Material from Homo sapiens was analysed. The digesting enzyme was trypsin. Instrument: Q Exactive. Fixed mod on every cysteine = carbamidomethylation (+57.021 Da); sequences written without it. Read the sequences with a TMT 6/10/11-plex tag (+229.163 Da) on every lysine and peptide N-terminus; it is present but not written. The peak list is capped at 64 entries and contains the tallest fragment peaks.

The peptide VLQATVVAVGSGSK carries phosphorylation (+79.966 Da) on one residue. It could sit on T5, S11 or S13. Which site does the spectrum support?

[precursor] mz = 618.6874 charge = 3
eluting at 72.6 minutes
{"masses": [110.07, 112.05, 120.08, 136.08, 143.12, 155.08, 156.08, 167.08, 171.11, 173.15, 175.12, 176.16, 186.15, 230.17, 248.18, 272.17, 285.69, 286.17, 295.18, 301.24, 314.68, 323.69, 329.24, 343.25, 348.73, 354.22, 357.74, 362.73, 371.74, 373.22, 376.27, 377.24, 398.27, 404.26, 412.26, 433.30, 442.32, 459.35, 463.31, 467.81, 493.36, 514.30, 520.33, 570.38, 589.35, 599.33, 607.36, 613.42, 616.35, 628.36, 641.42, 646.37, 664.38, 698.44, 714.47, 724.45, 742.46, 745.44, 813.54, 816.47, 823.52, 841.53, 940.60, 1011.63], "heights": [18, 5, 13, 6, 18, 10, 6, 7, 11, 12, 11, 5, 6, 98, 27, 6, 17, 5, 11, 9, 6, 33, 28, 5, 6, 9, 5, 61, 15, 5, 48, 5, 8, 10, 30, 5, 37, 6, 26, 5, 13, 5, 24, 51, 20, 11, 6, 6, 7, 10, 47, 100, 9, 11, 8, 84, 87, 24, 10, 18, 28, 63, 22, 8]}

The signal assigned to y2 at 463.31 and y3 at 520.33 is compatible with S11 and not with S13. Looking at b5 at 742.46, b6 at 841.53 and b7 at 940.60, the match is with S11, not with T5. The modification is on S11: VLQATVVAVGS[+79.9663]GSK.

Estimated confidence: 0.99
Peak identities: 646.37 is y5-H3PO4 | 230.17 is tag ion | 742.46 is b5 | 724.45 is b5-H2O | 841.53 is b6 | 570.38 is b3 | 376.27 is y1 | 641.42 is b4 | 442.32 is b2 | 323.69 is y5-H3PO4++ | 329.24 is b1 | 823.52 is b6-H2O | 463.31 is y2 | 745.44 is y6-H3PO4 | 520.33 is y3 | 940.60 is b7 | 589.35 is y4-H3PO4 | 816.47 is y7-H3PO4 | 143.12 is VA-CO internal | 171.11 is VA internal | 295.18 is y4-H3PO4++ | 813.54 is a6 | 301.24 is a1 | 1011.63 is b8 | 714.47 is a5 | 613.42 is a4 | 373.22 is y6-H3PO4++